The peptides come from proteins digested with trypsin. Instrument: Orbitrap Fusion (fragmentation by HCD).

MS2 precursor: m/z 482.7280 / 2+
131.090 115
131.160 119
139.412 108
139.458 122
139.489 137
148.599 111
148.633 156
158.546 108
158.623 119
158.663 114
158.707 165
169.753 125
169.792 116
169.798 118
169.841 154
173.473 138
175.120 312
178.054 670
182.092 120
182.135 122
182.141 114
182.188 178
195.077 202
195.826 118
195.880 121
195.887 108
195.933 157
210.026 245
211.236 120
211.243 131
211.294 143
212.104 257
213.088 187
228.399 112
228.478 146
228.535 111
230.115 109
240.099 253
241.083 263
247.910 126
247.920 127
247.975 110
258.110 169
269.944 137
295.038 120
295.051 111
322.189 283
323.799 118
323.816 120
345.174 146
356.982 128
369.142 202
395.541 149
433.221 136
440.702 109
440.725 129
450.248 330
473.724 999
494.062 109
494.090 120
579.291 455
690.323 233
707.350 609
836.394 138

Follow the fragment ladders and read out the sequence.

Precursor record: m/z 482.7280 | charge 2+ | neutral mass 963.441 Da.

Starting from water plus a proton (19.018), the y series reads from the C-terminus:
y1 175.120: +156.102 = R
y2 322.189: +147.069 = F
y3 450.248: +128.059 = Q
y4 579.291: +129.043 = E
y5 707.350: +128.059 = Q
y6 836.394: +129.044 = E
The whole peptide (MH+) lies 128.05 above the last y ion, matching Q

The peptide that matches is QEQEQFR, with a calculated mass of 963.441 Da.

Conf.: very strong, 99%
Annotation:
y1	175.120
a2	230.115
b2-H2O	240.099
b2-NH3	241.083
b2	258.110
y2	322.189
y5-H2O++	345.174
b3-NH3	369.142
y3-NH3	433.221
y3	450.248
p-H2O++	473.724
y4	579.291
y5-NH3	690.323
y5	707.350
y6	836.394